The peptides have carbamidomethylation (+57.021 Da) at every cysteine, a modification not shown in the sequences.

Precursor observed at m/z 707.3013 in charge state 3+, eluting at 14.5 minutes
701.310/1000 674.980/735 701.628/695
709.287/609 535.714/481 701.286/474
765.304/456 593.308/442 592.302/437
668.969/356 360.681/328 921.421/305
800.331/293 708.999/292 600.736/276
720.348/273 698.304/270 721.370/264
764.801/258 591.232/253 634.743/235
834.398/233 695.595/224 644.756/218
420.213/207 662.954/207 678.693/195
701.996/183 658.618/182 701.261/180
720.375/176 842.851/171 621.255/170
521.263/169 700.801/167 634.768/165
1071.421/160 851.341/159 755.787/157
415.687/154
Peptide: KRS(+79.97)WSSEEESNQATGTSR [30%]; else KRSWS(+79.97)SEEESNQATGTSR [30%]; else KRSWSS(+79.97)EEESNQATGTSR [25%]
The doubt is over which residue is modified.
Neutral mass: 2118.882 Da
Marked peaks for the first candidate: 360.68 y7 2+, 420.21 y4, 521.26 y5, 535.71 b8 2+, 591.23 b9-H2O 2+, 592.30 y6, 621.26 b4-NH3, 634.74 b10-H2O 2+, 698.30 y13 2+, 701.31 parent-H2O 3+, 701.63 parent-NH3 3+, 720.38 y7, 755.79 b12-H2O 2+, 764.80 b12 2+, 765.30 b12 2+ 13C, 800.33 b13 2+, 834.40 y8, 921.42 y9

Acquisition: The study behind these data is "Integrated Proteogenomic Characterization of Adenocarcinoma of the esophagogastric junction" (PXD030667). Species of origin: Homo sapiens. The peptides result from digestion with trypsin. The spectra were recorded on autoflex.